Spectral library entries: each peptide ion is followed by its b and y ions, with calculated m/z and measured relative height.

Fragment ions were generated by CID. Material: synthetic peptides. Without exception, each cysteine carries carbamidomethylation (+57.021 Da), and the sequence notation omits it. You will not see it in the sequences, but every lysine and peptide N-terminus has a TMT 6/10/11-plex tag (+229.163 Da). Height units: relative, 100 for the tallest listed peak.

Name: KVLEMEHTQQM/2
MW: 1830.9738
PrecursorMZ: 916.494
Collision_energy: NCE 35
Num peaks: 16
587.428 11 b1
594.857 15 b6++
644.282 11 y5
663.386 26 b7++
686.497 11 b2
713.910 19 b8++
773.325 4 y6
777.939 56 b9++
799.581 15 b3
841.969 100 b10++
928.623 15 b4
1059.664 11 b5
1188.706 30 b6
1245.560 4 y10
1325.765 15 b7
1426.813 7 b8

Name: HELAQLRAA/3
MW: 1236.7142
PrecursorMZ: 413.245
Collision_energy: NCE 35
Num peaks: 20
184.118 2 b1++
248.639 22 b2++
279.672 7 y5++
305.182 100 b3++
315.190 11 y6++
317.193 11 y3
340.700 52 b4++
367.229 21 b1
371.732 5 y7++
404.729 39 b5++
430.277 44 y4
461.271 4 b6++
496.272 42 b2
539.322 3 b7++
558.336 62 y5
574.841 5 b8++
609.356 18 b3
629.373 56 y6
680.393 12 b4
742.457 3 y7

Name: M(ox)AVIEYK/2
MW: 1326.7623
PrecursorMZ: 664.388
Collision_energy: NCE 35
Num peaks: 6
539.339 67 y2
547.311 67 b3
781.466 100 y4
789.438 33 b5
880.534 33 y5
951.571 67 y6

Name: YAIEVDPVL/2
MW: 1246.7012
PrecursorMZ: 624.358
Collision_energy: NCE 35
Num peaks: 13
231.170 1 y2
328.223 39 y3
443.250 31 y4
464.271 3 b2
542.318 6 y5
577.355 8 b3
671.361 6 y6
706.397 10 b4
784.445 1 y7
805.466 44 b5
920.493 100 b6
1017.545 3 b7
1116.614 6 b8

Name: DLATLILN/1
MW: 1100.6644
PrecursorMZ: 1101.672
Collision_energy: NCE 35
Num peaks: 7
345.197 3 b1
458.281 11 b2
529.318 10 b3
630.366 16 b4
743.450 49 b5
856.534 100 b6
969.618 82 b7

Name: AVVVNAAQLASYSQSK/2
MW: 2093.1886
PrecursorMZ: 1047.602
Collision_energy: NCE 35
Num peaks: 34
301.207 12 b1
376.276 18 y1
400.276 41 b2
463.308 14 y2
499.344 47 b3
556.811 8 y8++
591.366 9 y3
598.413 39 b4
620.840 2 y9++
656.359 5 y10++
678.398 25 y4
691.878 2 y11++
712.456 35 b5
783.493 43 b6
841.462 22 y5
847.967 48 y14++
854.530 30 b7
897.502 3 y15++
928.494 64 y6
982.588 49 b8
999.531 100 y7
1095.672 42 b9
1112.615 36 y8
1166.709 30 b10
1240.673 24 y9
1253.741 8 b11
1311.711 39 y10
1382.748 19 y11
1496.791 32 y12
1595.859 31 y13
1631.895 6 b14
1694.927 21 y14
1718.927 7 b15
1793.996 6 y15

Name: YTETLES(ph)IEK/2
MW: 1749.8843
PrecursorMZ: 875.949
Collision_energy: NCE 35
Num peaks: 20
376.276 100 y1
393.234 17 b1
494.281 9 b2
505.318 39 y2
514.267 1 y6++
564.791 2 y7++
618.402 67 y3
623.324 47 b3
629.312 4 y8++
679.836 1 y9++
724.371 21 b4
785.401 35 y4
837.456 48 b5
914.443 3 y5
966.498 63 b6
1027.527 9 y6
1128.575 18 y7
1133.496 2 b7
1358.665 12 y9
1375.623 22 b9

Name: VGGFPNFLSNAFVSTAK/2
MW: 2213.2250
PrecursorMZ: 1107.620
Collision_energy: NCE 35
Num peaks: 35
329.239 8 b1
376.276 22 y1
386.260 12 b2
443.282 29 b3
447.313 16 y2
548.361 16 y3
590.350 74 b4
635.393 69 y4
687.403 2 b5
734.461 31 y5
801.446 20 b6
812.948 6 y13++
881.529 40 y6
886.483 3 y14++
943.504 4 y16++
948.514 38 b7
952.567 25 y7
1061.598 44 b8
1066.609 25 y8
1148.630 15 b9
1153.641 64 y9
1262.673 20 b10
1266.725 32 y10
1333.710 26 b11
1413.794 15 y11
1480.779 27 b12
1527.837 7 y12
1579.847 38 b13
1624.890 100 y13
1666.879 9 b14
1767.927 5 b15
1771.958 5 y14
1828.979 4 y15
1838.964 8 b16
1886.001 20 y16

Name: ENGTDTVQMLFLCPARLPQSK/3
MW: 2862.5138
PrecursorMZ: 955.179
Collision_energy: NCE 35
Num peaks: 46
344.713 2 y4++
359.213 13 b1
376.276 35 y1
401.255 2 y5++
463.308 11 y2
473.256 26 b2
479.306 4 y6++
530.277 9 b3
563.351 13 y8++
591.366 7 y3
631.325 11 b4
643.366 17 y9++
688.419 43 y4
699.908 11 y10++
746.352 63 b5
773.442 22 y11++
801.503 22 y5
829.984 26 y12++
847.399 28 b6
895.505 24 y13++
946.468 28 b7
957.604 7 y6
959.534 2 y14++
1009.068 15 y15++
1028.641 7 y7
1032.016 26 b16++
1059.592 100 y16++
1074.526 39 b8
1088.558 17 b17++
1117.105 11 y17++
1125.694 37 y8
1137.085 9 b18++
1167.629 7 y18++
1196.140 20 y19++
1201.114 11 b19++
1205.567 20 b9
1244.630 28 b20++
1253.161 37 y20++
1285.725 20 y9
1318.651 28 b10
1398.809 11 y10
1465.719 7 b11
1545.877 9 y11
1578.803 7 b12
1658.961 2 y12
1738.834 4 b13